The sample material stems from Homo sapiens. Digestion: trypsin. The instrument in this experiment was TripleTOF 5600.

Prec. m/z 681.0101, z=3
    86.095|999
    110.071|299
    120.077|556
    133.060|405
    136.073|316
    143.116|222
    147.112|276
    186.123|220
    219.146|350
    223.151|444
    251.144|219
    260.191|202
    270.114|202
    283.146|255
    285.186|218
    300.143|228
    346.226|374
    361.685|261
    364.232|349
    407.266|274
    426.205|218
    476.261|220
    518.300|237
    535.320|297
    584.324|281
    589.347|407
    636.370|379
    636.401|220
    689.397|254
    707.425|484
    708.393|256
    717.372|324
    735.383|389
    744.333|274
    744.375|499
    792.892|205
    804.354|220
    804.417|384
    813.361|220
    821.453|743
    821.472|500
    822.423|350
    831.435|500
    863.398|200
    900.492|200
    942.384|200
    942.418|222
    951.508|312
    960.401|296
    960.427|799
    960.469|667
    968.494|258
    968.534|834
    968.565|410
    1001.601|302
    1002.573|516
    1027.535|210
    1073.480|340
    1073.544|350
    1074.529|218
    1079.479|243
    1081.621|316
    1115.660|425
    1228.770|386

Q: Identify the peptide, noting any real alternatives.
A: HILYGC[Carbamidomethyl]SELFNATQFIK
Reliability: firm, 99%

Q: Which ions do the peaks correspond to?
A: 147.112: y1 +K | 407.266: y3 +FI | 535.320: y4 +Q | 636.370: y5 +T | 821.453: y7 +NA | 968.534: y8 +F | 1081.621: y9 +L | 364.232: b3 +HIL | 584.324: b5 +YG | 960.427: b8 +C[Carbamidomethyl]SE | 518.300: y4-NH3 | 689.397: y6-H2O | 804.417: y7-NH3 | 951.508: y8-NH3 | 346.226: b3-H2O | 813.361: b7-H2O | 942.418: b8-H2O | 223.151: a2 | 86.095: imm L/I | 110.071: imm H

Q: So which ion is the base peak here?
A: The ion imm L/I gives the peak at m/z 86.095; it corresponds to the immonium ion of leucine or isoleucine.

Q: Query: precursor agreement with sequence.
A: Since the calculated m/z is 681.0119, the error works out to -2.6 ppm.

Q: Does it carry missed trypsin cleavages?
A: There are none.